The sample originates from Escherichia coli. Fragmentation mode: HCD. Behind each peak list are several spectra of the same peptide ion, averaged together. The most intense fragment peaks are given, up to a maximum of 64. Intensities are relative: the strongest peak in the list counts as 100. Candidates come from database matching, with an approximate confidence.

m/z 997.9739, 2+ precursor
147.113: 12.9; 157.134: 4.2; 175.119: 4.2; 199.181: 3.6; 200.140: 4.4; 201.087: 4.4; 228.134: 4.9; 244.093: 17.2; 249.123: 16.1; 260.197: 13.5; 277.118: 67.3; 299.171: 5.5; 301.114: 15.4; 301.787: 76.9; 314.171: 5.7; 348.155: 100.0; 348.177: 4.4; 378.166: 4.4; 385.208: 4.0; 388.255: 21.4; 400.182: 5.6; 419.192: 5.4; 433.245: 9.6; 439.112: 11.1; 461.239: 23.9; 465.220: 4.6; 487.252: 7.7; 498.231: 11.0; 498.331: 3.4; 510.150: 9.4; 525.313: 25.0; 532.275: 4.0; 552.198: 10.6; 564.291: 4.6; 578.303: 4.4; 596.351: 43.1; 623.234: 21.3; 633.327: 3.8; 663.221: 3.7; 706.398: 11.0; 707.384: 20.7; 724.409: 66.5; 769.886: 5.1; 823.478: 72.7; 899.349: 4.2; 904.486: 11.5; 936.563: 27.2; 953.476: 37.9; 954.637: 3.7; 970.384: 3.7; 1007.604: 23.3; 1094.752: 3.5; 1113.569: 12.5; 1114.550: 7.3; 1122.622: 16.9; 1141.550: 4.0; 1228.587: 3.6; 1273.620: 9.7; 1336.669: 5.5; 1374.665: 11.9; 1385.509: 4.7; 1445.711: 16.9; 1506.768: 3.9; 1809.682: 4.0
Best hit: FEALAT[Phospho]C[Carbamidomethyl]DALVQAHGALK
Match probability: 0.99
Alternative assignments: n/a
Modified residues: phosphorylation on T6 and carbamidomethylation on C7
Elemental formula: C84H136N23O29PS
Monoisotopic mass: 1993.9333 Da
Matched intensity: 60%
Protein: Fumarate hydratase class II (fumC, P05042)
Protein positions: 265-282
Taxon: Escherichia coli
Fragment annotation: y1 147.11 | VQ-CO internal 200.14 | EA internal 201.09 | VQ internal 228.13 | a2 249.12 | y2 260.20 | b2 277.12 | VQA internal 299.17 | EAL internal 314.17 | b3 348.16 | EALA internal 385.21 | y4 388.26 | a4 433.25 | b4 461.24 | y5 525.31 | b5 532.28 | y6 596.35 | y7-NH3 707.38 | y7 724.41 | y8 823.48 | y9 936.56 | y10 1007.60 | y11 1122.62